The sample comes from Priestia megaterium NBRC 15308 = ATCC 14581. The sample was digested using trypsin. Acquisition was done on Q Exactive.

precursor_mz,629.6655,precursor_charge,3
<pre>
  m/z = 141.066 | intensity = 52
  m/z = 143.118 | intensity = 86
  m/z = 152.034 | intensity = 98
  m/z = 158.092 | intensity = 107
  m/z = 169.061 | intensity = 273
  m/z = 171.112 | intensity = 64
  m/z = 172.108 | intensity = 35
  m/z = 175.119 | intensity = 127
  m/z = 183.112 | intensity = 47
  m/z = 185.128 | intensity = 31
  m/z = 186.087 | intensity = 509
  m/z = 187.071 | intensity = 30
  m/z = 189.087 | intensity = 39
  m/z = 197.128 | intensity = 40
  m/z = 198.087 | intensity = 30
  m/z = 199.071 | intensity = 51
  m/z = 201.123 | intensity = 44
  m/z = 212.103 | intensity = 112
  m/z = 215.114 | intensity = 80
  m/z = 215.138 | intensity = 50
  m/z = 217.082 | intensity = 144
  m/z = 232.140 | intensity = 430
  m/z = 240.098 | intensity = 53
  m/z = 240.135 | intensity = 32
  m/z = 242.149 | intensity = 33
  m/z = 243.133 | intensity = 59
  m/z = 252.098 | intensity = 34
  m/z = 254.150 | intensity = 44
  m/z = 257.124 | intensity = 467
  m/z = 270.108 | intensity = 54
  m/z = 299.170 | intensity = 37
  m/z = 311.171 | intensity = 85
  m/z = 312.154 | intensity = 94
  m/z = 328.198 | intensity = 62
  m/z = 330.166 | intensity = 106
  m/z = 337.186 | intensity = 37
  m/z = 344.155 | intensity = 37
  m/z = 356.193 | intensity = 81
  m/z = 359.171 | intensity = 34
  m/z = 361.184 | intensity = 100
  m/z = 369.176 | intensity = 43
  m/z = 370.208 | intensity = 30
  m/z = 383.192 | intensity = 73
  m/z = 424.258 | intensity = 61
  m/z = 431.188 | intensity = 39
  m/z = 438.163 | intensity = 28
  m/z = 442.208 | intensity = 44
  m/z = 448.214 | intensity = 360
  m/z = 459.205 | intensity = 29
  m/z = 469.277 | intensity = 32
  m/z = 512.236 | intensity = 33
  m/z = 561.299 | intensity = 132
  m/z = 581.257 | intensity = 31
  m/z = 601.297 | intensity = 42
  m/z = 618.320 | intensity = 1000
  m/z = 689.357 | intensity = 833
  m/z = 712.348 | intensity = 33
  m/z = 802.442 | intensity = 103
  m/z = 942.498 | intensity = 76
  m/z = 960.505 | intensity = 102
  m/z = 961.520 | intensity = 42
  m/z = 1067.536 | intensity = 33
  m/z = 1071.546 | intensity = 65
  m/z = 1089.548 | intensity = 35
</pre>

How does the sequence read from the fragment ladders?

The precursor has m/z 629.6655 and charge 3+, which gives a neutral mass of 1885.975 Da.

y-ion series, C-terminus onward, starting at 19.018 (water plus a proton):
y1 175.119: +156.101 = R
y2 232.140: +57.021 = G
y3 361.184: +129.044 = E
y4 448.214: +87.030 = S
y5 561.299: +113.085 = L/I
y6 618.320: +57.021 = G
y7 689.357: +71.037 = A
y8 802.442: +113.085 = L/I
y10 960.505: +158.063 = a gap that may be A + S, or G + T (this step gives no order)
y11 1089.548: +129.043 = E
The last y ion falls 797.43 short of MH+, which corresponds to a stretch that the mass alone does not identify

b-ion ladder, read starting at the N-terminus, from a single proton (1.007):
b2 186.087: +185.080 = a gap that may be A + N, or G + Q (this step gives no order)
b3 257.124: +71.037 = A
b4 356.193: +99.069 = V
b5 469.277: +113.084 = L/I

b 469.277 plus y 1089.548 differs from the neutral mass plus two protons by 329.16 = a stretch that the mass alone does not identify

These steps get as far as {185.080}AVL{329.16}E{158.063}LAGLSEGR, leaving the gaps open. Any L could be I.

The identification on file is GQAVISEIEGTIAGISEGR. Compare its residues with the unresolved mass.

185.080: GQ, 185.080 by calculation
329.16: SEI, 329.159 by calculation
158.063: GT, 158.069 by calculation
The whole peptide comes to 1885.975 Da, against 1885.975 measured.

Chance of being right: 99%
Matched peaks:
143.12 → int. AV-CO
158.09 → a2
169.06 → b2-NH3
171.11 → int. AV
175.12 → y1
183.11 → int. IS-H2O
185.13 → int. IA
186.09 → b2
187.07 → int. EG
189.09 → int. SE-CO
197.13 → int. TI-H2O
199.07 → int. SE-H2O
201.12 → int. IS
215.11 → y2-NH3
215.14 → int. TI
217.08 → int. SE
232.14 → y2
240.10 → b3-NH3
242.15 → int. IAG
243.13 → int. EI
257.12 → b3
299.17 → int. QAV
312.15 → int. ISE-H2O
328.20 → a4
330.17 → int. ISE
344.16 → y3-NH3
356.19 → b4
361.18 → y3
431.19 → y4-NH3
448.21 → y4
459.21 → int. SEIE
469.28 → b5
561.30 → y5
601.30 → y6-NH3
618.32 → y6
689.36 → y7
802.44 → y8
942.50 → y10-H2O
960.51 → y10
1067.54 → b11-H2O
1071.55 → y11-H2O
1089.55 → y11